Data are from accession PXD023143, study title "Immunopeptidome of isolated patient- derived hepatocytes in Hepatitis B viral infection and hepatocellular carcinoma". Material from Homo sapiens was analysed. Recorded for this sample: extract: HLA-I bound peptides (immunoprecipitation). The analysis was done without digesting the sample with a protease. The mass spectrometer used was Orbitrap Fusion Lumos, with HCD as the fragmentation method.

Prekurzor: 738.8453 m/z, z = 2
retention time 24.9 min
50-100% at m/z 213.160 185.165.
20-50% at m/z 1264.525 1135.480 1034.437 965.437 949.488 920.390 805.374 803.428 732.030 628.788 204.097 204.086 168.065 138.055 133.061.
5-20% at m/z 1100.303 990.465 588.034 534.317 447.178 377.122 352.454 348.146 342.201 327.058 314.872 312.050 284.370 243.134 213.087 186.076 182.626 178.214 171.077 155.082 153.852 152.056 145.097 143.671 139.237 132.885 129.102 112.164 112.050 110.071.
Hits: {"VLETNDEKDQTAN": "99%"}
Calculated mass: 1475.6740 Da
Error: +1.4 ppm
Share of listed intensity explained: 43%
Bonds covered: 7 of 12
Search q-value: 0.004
Observed mass: 1475.676 Da
Fragment matches: y1 at 133.061; a2 at 185.165; y2 at 204.097; b2 at 213.160; internal LE at 243.134; b3 at 342.201; b11-17^2+ at 628.788; y7 at 805.374; y8 at 920.390; y9 at 1034.437; y10 at 1135.480; y11 at 1264.525